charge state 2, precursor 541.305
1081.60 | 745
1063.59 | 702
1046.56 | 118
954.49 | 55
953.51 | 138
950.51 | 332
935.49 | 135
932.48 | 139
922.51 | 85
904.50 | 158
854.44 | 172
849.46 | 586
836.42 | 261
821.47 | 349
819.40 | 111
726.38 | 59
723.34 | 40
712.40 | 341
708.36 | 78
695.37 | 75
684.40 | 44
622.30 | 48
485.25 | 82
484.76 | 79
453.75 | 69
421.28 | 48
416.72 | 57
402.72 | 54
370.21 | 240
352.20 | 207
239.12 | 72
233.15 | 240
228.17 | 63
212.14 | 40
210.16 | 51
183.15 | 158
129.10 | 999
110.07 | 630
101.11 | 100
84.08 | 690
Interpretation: KVQEQVHTL
How sure: confident
Mods: none
Calculated mass: 1080.5928 Da
Backbone bonds with an ion: 6 of 8
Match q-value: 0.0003
Protein: Cytoskeleton-associated protein 4 (CKAP4, Q07065)
Protein positions: 505-513
Species: Homo sapiens
Precursor neutral mass: 1080.595 Da
Fragment ions: 233.15: y2 +TL; 370.21: y3 +H; 726.38: y6 +EQV; 854.44: y7 +Q; 953.51: y8 +V; 228.17: b2 +KV; 712.40: b6; 849.46: b7 +H; 950.51: b8 +T; 352.20: y3-H2O; 708.36: y6-H2O; 935.49: y8-H2O; 210.16: b2-H2O; 695.37: b6-NH3; 416.72: b7-NH3^2+; 101.11: a1; 684.40: a6; 821.47: a7; 922.51: a8; 1081.60: precursor; 239.12: HT internal; 84.08: Imm-K-NH3; 110.07: Imm-H

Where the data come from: The material is from Homo sapiens. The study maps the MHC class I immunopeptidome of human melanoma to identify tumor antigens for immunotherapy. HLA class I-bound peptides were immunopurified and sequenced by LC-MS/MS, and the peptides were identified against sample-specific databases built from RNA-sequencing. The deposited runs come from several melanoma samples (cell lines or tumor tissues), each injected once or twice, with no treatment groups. Experimental condition: extract: MHC class I immunoprecipitated peptides. Proteolytic digestion was not part of the sample preparation. The instrument was orbitrap.